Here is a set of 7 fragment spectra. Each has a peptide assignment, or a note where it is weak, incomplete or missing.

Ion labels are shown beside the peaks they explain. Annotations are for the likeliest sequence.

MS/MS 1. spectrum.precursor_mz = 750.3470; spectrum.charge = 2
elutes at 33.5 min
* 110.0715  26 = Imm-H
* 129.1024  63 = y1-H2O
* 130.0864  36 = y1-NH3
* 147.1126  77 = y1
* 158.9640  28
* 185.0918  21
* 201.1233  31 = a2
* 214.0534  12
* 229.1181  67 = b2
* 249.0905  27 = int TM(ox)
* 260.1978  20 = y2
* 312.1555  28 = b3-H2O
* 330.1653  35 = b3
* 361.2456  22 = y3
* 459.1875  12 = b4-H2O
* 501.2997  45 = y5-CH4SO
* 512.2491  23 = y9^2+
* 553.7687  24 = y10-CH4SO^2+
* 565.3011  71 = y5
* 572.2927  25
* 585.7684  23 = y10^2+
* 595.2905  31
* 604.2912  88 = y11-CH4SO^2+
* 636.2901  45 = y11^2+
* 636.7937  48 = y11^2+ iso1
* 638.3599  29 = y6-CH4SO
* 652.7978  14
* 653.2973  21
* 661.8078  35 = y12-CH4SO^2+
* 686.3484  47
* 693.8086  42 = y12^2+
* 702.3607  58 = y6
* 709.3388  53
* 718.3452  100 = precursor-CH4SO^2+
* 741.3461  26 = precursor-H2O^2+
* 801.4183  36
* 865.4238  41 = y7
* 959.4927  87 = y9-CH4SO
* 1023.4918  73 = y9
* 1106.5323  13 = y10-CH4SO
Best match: IDTM(ox)GTYHGM(ox)TLK
Certainty: 99%
Explained intensity: 82% | Bond coverage: 10 of 12 | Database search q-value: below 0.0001 | Protein match: Parafibromin (CDC73, Q6P1J9) | Order not shown by the fragments: G5-T6, G9-M10

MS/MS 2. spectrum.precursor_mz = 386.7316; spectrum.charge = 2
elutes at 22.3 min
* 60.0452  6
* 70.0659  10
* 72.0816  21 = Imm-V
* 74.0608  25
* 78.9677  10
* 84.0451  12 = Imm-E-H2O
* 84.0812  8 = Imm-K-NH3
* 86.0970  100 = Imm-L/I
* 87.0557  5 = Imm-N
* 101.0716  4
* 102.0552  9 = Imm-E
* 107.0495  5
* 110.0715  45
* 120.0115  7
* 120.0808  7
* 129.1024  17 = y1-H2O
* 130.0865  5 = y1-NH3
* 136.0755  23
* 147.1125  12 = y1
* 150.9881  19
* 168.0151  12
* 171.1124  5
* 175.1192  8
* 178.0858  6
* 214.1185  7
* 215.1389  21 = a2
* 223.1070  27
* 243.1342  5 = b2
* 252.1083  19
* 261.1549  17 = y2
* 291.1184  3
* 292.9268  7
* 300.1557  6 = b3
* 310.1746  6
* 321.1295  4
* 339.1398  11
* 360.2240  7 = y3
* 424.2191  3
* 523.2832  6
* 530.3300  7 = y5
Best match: LEGIVNK
Certainty: 98%
Explained intensity: 47% | Bond coverage: 5 of 6 | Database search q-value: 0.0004 | Protein match: 26S proteasome non-ATPase regulatory subunit 1 (PSMD1, Q99460) | Order not shown by the fragments: L1-E2

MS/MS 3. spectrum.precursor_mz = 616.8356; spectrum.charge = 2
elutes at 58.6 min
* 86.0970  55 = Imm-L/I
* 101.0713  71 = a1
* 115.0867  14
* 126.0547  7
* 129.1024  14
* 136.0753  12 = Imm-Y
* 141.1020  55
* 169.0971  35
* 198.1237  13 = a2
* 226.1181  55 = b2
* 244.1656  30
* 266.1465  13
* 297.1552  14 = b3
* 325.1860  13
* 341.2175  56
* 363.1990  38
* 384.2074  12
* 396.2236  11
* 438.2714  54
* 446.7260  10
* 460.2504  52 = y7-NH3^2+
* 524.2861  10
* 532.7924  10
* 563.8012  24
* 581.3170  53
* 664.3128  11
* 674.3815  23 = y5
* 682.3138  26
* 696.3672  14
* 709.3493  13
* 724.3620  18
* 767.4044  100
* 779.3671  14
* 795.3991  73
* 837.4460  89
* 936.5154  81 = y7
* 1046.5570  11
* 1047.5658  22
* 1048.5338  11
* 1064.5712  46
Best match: QPAYVKELER
Certainty: 40%
Alternative assignments: QPAVYKELER [10%]

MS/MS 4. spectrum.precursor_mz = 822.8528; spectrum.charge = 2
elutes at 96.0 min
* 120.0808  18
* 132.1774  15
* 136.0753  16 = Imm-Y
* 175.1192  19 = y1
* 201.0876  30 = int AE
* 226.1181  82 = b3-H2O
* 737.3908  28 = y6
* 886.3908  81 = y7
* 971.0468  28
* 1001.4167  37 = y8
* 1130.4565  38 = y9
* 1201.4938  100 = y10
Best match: GSVAEAEDC(mmts)YNTALR
Certainty: 90%
Explained intensity: 87% | Bond coverage: 6 of 14 | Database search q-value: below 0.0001 | Protein match: UDP-N-acetylglucosamine--peptide N-acetylglucosaminyltransferase 110 kDa subunit (OGT, O15294) | Order not shown by the fragments: G1-E5, Y10-L14

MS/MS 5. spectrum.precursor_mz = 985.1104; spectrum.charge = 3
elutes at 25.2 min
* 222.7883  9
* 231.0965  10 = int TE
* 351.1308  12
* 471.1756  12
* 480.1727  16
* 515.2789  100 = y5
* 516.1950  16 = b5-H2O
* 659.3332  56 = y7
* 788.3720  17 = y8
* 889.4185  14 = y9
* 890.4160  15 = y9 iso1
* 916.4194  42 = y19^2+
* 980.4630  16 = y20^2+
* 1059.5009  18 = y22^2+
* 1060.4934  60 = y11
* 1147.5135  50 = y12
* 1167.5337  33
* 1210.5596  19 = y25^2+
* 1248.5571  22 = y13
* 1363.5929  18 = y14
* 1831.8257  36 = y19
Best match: ESSTESSQSAKPVSGQDTSGNTEGSPAAEK
Certainty: 90%
Explained intensity: 86% | Bond coverage: 12 of 29 | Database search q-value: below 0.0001 | Protein match: Chloride channel CLIC-like protein 1 (CLCC1, Q96S66) | Order not shown by the fragments: E1-E5, S6-Q8, S9-A10, P12-Q16, G20-N21, G24-S25, P26-K30

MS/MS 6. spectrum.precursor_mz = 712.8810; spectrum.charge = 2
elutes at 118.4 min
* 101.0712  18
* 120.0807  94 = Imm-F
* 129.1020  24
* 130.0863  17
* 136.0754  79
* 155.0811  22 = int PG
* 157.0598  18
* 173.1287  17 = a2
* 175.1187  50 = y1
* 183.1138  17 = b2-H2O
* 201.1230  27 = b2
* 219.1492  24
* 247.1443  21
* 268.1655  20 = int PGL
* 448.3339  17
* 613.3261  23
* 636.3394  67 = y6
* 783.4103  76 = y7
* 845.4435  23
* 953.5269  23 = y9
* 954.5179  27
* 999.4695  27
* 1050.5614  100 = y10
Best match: LSSSPGLFGAFSVR
Certainty: 90%
Explained intensity: 62% | Bond coverage: 6 of 13 | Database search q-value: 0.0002 | Protein match: Regulation of nuclear pre-mRNA domain-containing protein 2 (RPRD2, Q5VT52) | Order not shown by the fragments: L1-S2, G6-L7, G9-V13

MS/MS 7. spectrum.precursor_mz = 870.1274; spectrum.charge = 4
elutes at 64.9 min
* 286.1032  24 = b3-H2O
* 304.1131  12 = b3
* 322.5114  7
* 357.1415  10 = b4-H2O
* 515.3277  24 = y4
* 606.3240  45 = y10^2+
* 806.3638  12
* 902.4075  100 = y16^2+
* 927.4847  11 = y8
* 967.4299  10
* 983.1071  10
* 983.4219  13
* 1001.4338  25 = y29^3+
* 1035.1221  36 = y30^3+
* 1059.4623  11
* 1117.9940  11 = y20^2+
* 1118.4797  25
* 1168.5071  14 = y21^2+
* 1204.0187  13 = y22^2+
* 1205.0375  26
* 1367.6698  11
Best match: SDTATGGESAGHATSSQEPSGC(mmts)SDQRPAEDLNIR
Certainty: 90%
Explained intensity: 72% | Bond coverage: 10 of 33 | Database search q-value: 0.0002 | Protein match: UBX domain-containing protein 4 (UBXN4, Q92575) | Order not shown by the fragments: S1-T3, G6-H12, S15-E18, P19-D24, Q25-R26, P27-D30, L31-R34

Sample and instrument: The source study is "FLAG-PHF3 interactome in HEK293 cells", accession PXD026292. Sample origin: Homo sapiens. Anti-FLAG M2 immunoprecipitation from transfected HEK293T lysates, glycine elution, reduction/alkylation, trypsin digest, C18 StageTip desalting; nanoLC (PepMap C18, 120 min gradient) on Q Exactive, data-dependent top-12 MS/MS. Experimental condition: strain: HEK293T; material: cells (anti-FLAG immunoprecipitate); time: 48 h after transfection; extract: glycine eluate, trypsin digest. Enzyme: trypsin. Measured on Q Exactive (HCD).